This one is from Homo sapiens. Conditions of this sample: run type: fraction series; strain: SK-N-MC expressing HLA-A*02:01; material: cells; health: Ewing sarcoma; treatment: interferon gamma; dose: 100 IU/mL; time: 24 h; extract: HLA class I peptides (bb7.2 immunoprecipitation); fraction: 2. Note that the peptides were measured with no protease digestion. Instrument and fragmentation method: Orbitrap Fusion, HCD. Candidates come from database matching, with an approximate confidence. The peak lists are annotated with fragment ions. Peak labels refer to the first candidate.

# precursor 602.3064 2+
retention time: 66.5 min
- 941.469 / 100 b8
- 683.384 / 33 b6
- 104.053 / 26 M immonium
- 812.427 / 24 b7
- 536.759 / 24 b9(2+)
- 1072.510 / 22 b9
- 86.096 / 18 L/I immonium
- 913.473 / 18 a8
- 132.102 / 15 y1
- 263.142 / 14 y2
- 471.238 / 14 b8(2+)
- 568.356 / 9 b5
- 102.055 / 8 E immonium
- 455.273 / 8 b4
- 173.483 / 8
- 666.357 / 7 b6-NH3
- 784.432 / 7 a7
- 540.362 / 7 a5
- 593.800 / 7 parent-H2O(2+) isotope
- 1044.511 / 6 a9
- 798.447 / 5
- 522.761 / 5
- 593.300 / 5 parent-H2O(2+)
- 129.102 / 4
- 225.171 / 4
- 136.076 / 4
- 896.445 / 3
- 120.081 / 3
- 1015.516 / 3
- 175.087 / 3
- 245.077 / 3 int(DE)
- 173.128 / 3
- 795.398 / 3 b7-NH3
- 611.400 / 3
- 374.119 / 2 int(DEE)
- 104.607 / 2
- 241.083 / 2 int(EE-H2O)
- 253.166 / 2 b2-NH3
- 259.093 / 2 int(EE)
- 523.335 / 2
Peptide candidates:
* RLANIDEEML (near certain)
PTMs: none; Formula: C50H86N14O18S; Calculated monoisotopic mass: 1202.5965 Da; Precursor mass error: +1.4 ppm; Intensity explained: 88%; Backbone bonds with an ion: 6 of 9; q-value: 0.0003; From protein: Arginine--tRNA ligase, cytoplasmic (RARS1, P54136); Residues: 546-555; Neutral mass: 1202.598 Da